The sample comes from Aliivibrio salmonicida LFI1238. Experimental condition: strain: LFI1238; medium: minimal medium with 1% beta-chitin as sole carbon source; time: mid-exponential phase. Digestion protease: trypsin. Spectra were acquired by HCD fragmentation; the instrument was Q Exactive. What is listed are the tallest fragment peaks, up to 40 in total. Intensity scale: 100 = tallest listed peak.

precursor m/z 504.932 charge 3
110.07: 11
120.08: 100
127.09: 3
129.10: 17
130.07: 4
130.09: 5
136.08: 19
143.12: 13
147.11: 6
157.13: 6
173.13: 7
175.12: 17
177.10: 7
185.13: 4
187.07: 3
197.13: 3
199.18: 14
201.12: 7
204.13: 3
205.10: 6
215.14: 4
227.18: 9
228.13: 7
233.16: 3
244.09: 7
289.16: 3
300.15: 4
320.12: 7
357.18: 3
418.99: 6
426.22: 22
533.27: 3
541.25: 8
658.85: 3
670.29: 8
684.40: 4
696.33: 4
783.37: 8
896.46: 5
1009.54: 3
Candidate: FGDAILLLEN[+0.9840]HNR
Estimated confidence: 99%
PTMs: deamidation on N10 | Protein match: T-protein (tyrA, B6EGC4) | Position in protein: 324-336 | Protein's organism: Aliivibrio salmonicida | Neutral mass: 1511.774 Da | Order not fixed by the main ion series: F1-G2, A4-I5
Fragment ions: 110.07 is immonium H, 120.08 is immonium F, 157.13 is internal AI-CO, 175.12 is y1, 177.10 is a2, 185.13 is internal AI, 187.07 is internal DA, 199.18 is internal IL-CO, 205.10 is b2, 227.18 is internal IL, 244.09 is internal GDA, 289.16 is y2, 300.15 is internal DAI, 320.12 is b3, 357.18 is internal GDAI, 426.22 is y3, 541.25 is y4, 670.29 is y5, 783.37 is y6, 896.46 is y7, 1009.54 is y8